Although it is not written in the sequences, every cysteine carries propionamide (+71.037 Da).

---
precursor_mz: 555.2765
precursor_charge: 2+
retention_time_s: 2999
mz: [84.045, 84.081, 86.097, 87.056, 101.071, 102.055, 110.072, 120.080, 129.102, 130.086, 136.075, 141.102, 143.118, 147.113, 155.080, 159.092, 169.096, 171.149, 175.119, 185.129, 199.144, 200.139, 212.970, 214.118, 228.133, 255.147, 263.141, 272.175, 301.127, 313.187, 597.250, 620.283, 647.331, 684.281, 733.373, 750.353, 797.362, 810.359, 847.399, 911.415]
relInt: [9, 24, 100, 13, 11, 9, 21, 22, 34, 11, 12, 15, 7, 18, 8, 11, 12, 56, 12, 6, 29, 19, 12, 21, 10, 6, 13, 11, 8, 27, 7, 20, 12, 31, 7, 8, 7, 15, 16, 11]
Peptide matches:
- VVNISSM[+15.9949]MGR (tentative)
- VVNISSMM[+15.9949]GR (tentative)
Protein's organism: Bos taurus
Measured neutral mass: 1108.538 Da
Peak identities under the best match: {"L/I immonium": 86.10, "a(2)": 171.15, "y(6)": 684.28, "b(2)": 199.14, "b(3)": 313.19, "y(6)-CH4SO": 620.28, "N immonium": 87.06, "y(1)": 175.12, "y(8)": 911.42, "y(5)": 597.25, "y(7)": 797.36}

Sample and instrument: The sample is from Bos taurus. The sample: strain: German Holstein; material: kidney cortex and medulla; medium: total mixed ration, 15% crude protein. The digest was prepared with trypsin. Tandem mass spectra were obtained on Q Exactive HF.